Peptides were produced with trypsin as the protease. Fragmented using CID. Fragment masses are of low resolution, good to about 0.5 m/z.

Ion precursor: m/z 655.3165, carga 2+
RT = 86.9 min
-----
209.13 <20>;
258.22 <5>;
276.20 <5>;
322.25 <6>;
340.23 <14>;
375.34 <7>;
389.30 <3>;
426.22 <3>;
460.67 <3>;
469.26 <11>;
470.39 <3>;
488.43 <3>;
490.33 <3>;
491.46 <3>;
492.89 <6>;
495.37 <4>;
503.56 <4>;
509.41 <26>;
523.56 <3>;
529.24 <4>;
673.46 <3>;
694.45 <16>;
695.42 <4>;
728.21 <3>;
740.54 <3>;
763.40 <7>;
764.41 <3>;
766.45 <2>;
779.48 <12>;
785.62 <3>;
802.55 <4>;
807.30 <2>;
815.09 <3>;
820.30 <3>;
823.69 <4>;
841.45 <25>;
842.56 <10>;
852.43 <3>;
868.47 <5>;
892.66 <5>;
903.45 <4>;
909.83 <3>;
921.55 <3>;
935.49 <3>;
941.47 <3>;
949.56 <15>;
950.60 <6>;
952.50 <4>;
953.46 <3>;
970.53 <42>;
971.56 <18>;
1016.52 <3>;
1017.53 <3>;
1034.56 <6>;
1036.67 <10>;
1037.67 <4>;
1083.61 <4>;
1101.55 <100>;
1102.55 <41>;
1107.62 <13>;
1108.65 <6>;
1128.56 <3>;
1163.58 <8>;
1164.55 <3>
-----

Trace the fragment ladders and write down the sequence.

The 2+ precursor ion, m/z 655.3165, has neutral mass 1308.618 Da.

y ladder as read from the C-terminus, with water plus a proton (19.018) as the base:
y2 276.20: +257.18 = possibly A + W, or C(+57.02) + P, or E + K/Q, or R + T
y3 389.30: +113.10 = L/I
y4 490.33: +101.03 = T
y6 694.45: +204.12 = possibly F + G, or G + M(+15.99)
y7 841.45: +147.00 = F
y8 970.53: +129.08 = E
y9 1101.55: +131.02 = M
From the end of the y ladder to the whole peptide (MH+): 208.08 = possibly A + H

b series, N-terminal end first, starting from the mass of a proton (1.007):
b2 209.13: +208.12 = possibly A + H
b3 340.23: +131.10 = M
b4 469.26: +129.03 = E
b6 763.40: +294.14 = possibly F + F, or F + M(+15.99), or M + Y, or M(+15.99) + M(+15.99)
b7 820.30: +56.90 = G
b8 921.55: +101.25 = T
b9 1034.56: +113.01 = L/I
b10 1163.58: +129.02 = E
Beyond the last b ion, up to the whole peptide (MH+, less water): 128.04 = K/Q

Joining the ladders at b 763.40 and y 694.45: 147.22 = F

That gives {208.12}MEFFGTLE(K/Q); these steps do not settle the rest. Mass does not tell L from I, so L stands for either.

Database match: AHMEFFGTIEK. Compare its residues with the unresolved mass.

AH weighs 208.096, for the gap of 208.12.
Calculated mass 1308.617 Da; observed 1308.618 Da.

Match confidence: 99%
Fragment matches:
  276.20 y2+
  389.30 y3+
  490.33 y4+
  694.45 y6+
  841.45 y7+
  970.53 y8+
  1101.55 y9+
  209.13 b2+
  340.23 b3+
  469.26 b4+
  763.40 b6+
  820.30 b7+
  921.55 b8+
  1034.56 b9+
  1163.58 b10+
  258.22 y2-H2O+
  952.50 y8-H2O+
  1083.61 y9-H2O+
  322.25 b3-H2O+
  903.45 b8-H2O+
  1016.52 b9-H2O+
  470.39 b4+ 13C
  695.42 y6+ 13C
  764.41 b6+ 13C
  842.56 y7+ 13C
  971.56 y8+ 13C
  1017.53 b9-H2O+ 13C
  1102.55 y9+ 13C
  1164.55 b10+ 13C